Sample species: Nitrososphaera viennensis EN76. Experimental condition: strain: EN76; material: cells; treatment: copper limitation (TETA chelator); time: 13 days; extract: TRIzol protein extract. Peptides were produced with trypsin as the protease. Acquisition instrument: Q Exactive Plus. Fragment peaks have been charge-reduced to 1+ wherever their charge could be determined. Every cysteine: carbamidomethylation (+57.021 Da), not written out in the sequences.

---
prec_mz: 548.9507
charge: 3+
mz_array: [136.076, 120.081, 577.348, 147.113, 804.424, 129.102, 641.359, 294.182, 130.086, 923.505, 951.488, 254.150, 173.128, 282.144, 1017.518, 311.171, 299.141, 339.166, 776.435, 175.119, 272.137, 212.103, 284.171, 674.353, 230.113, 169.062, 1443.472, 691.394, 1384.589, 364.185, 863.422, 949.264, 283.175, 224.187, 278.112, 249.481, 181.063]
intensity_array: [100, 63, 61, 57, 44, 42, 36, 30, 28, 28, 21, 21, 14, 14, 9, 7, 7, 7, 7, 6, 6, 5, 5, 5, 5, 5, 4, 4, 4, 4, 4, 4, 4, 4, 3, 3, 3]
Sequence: EGIGATVYYNPPVHK 90%
Molecular formula: C76H113N19O22 | Theoretical neutral mass: 1643.8308 Da | Error: -0.3 ppm | Explained intensity: 56% | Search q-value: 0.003 | Protein: Putative PLP-dependent glutamine-scyllo-inositol transaminase (NVIE_023850, A0A060HT36) | Measured neutral mass: 1643.830 Da | Order taken from the database: E1-V7, P11-V13
Labelled peaks: 147.113 = y(1), 284.171 = y(2), 577.348 = y(5), 691.394 = y(6), 1017.518 = y(8), 129.102 = y(1)-H2O, 130.086 = y(1)-NH3, 169.062 = b(2)-H2O, 282.144 = b(3)-H2O, 339.166 = b(4)-H2O, 212.103 = int. NP, 230.113 = int. GAT, 278.112 = int. YN, 294.182 = int. PPV, 364.185 = int. TVY, 136.076 = Imm-Y